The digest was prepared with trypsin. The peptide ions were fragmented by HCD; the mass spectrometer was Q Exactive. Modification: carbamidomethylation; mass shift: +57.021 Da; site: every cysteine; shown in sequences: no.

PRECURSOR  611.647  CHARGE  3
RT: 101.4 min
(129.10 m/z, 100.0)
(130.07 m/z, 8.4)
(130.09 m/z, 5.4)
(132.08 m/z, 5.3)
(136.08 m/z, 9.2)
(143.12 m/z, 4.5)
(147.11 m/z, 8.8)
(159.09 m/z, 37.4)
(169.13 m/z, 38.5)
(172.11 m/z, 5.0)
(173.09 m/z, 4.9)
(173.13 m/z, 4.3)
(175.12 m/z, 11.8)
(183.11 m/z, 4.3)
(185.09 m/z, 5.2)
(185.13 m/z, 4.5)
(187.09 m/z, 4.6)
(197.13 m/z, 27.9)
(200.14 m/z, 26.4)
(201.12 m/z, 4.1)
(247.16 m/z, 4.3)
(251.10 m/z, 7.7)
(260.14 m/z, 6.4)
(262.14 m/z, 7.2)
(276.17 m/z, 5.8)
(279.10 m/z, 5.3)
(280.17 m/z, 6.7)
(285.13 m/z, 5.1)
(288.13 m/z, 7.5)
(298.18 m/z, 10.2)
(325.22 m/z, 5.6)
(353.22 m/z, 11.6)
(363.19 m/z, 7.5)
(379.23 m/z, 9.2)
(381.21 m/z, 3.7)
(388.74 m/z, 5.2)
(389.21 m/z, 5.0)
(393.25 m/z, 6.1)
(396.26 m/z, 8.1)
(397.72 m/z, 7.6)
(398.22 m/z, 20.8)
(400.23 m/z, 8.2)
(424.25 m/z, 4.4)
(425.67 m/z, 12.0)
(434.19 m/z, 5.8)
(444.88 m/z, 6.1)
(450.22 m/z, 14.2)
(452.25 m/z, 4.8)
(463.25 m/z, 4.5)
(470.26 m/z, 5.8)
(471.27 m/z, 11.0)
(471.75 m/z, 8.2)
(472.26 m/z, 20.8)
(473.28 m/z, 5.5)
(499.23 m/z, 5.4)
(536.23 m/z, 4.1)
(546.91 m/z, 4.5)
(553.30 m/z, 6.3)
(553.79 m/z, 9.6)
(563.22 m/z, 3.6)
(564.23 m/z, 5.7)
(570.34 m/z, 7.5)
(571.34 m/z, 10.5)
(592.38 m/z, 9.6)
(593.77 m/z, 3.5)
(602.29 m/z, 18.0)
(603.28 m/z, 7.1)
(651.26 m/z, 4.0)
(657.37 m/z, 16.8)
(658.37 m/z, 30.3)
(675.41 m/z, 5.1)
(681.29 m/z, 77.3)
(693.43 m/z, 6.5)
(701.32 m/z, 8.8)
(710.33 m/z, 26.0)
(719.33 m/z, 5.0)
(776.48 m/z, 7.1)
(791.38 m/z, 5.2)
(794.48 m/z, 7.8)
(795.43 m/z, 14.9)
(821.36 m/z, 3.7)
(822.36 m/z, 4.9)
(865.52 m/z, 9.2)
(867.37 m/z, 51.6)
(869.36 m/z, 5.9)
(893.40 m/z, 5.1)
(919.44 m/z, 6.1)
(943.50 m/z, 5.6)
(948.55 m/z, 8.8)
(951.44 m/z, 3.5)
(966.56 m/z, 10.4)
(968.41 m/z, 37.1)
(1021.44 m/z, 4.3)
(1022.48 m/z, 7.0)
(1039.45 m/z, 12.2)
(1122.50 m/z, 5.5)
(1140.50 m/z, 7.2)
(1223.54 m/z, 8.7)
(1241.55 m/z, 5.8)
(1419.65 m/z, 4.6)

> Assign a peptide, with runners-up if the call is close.
- AKPVPVTTATWACSTDK, probability 0.99

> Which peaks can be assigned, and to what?
129.10 y1-H2O, 130.09 y1-NH3, 147.11 y1, 159.09 immonium W, 169.13 internal PV-CO, 173.09 y3-H2O²⁺, 173.13 internal VT-CO, 183.11 b2-NH3, 197.13 internal PV, 200.14 b2, 201.12 internal VT, 247.16 b5²⁺, 260.14 internal TW-CO, 262.14 y2, 280.17 b3-NH3, 288.13 internal TW, 298.18 internal PVT, 325.22 internal KPV, 363.19 y3, 379.23 b4-NH3, 388.74 b8-H2O²⁺, 393.25 internal PVPV, 396.26 b4, 424.25 b9-H2O²⁺, 425.67 y7-NH3²⁺, 434.19 y7²⁺, 450.22 y4, 470.26 internal PVTTA, 592.38 b6, 675.41 b7-H2O, 681.29 y6, 693.43 b7, 710.33 y13-H2O²⁺, 719.33 y13²⁺, 776.48 b8-H2O, 794.48 b8, 865.52 b9, 867.37 y7, 948.55 b10-H2O, 966.56 b10, 968.41 y8, 1021.44 y9-H2O, 1039.45 y9, 1122.50 y10-H2O, 1140.50 y10, 1223.54 y11-H2O, 1241.55 y11, 1419.65 y13-H2O

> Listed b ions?
b2, b4, b5, b6, b7, b8, b9 and b10.

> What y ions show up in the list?
y1, y2, y3, y4, y6, y7, y8, y9, y10, y11 and y13.